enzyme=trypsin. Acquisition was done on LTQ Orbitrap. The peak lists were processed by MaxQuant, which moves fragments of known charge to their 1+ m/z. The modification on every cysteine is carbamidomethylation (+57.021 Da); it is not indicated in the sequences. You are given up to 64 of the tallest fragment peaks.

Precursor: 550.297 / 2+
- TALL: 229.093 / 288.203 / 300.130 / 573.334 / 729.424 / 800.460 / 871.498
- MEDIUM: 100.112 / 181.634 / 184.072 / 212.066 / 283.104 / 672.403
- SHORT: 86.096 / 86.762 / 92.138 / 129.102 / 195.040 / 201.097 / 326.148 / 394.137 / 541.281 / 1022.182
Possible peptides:
1. NNAAGVAVDLR, 99%
Mods: none
Chemical formula: C45H78N16O16
Matched intensity: 84%
Bonds covered: 6 of 10
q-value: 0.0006
Organism: Treponema denticola
Observed mass: 1098.579 Da
Explained peaks:
m/z 86.096: Imm-L/I
m/z 201.097: a(2)
m/z 212.066: b(2)-NH3
m/z 229.093: b(2)
m/z 283.104: b(3)-NH3
m/z 288.203: y(2)
m/z 300.130: b(3)
m/z 573.334: y(5)
m/z 672.403: y(6)
m/z 729.424: y(7)
m/z 800.460: y(8)
m/z 871.498: y(9)